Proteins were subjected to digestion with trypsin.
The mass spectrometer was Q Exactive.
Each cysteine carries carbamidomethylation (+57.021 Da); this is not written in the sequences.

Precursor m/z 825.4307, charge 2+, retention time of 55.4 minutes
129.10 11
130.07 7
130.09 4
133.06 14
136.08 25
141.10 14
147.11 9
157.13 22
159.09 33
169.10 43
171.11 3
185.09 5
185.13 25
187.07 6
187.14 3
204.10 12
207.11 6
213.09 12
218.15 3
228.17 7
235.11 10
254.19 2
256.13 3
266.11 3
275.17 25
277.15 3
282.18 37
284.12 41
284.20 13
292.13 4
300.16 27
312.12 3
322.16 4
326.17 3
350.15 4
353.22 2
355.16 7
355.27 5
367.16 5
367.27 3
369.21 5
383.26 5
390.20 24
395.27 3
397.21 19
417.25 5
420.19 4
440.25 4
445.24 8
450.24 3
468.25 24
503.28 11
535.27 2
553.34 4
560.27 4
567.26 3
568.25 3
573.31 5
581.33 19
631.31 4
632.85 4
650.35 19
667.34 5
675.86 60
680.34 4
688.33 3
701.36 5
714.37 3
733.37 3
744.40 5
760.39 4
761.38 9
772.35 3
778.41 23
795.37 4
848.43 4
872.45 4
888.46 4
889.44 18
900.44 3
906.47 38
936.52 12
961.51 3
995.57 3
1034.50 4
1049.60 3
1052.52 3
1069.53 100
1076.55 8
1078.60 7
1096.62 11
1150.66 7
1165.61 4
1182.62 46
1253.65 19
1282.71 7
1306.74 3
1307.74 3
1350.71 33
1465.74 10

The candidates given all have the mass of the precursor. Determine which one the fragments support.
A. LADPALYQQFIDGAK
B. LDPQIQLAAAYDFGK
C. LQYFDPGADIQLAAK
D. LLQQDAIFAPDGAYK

A, which is LADPALYQQFIDGAK. Matched b and y ions by option: 23 for A, 2 for B, 2 for C and 2 for D.

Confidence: near certain, 99%
Identified fragments: 129.10 y1-H2O; 130.09 y1-NH3; 136.08 Imm-Y; 141.10 int PA-CO; 147.11 y1; 157.13 a2; 169.10 int PA; 185.09 int DP-CO; 185.13 b2; 187.07 int AD; 213.09 int DP; 218.15 y2; 275.17 y3; 277.15 int LY; 282.18 int PAL; 284.12 int ADP; 292.13 int YQ; 300.16 b3; 355.16 int ADPA; 369.21 a4; 390.20 y4; 397.21 b4; 420.19 int YQQ; 440.25 a5; 445.24 int PALY; 450.24 b5-H2O; 468.25 b5; 503.28 y5; 535.27 y9++; 553.34 a6; 567.26 int YQQF; 573.31 int PALYQ; 581.33 b6; 650.35 y6; 667.34 y12-NH3++; 675.86 y12++; 701.36 int PALYQQ; 733.37 y13++; 744.40 b7; 760.39 y7-H2O; 761.38 y7-NH3; 778.41 y7; 872.45 b8; 888.46 y8-H2O; 889.44 y8-NH3; 906.47 y8; 1069.53 y9; 1182.62 y10; 1253.65 y11; 1350.71 y12; 1465.74 y13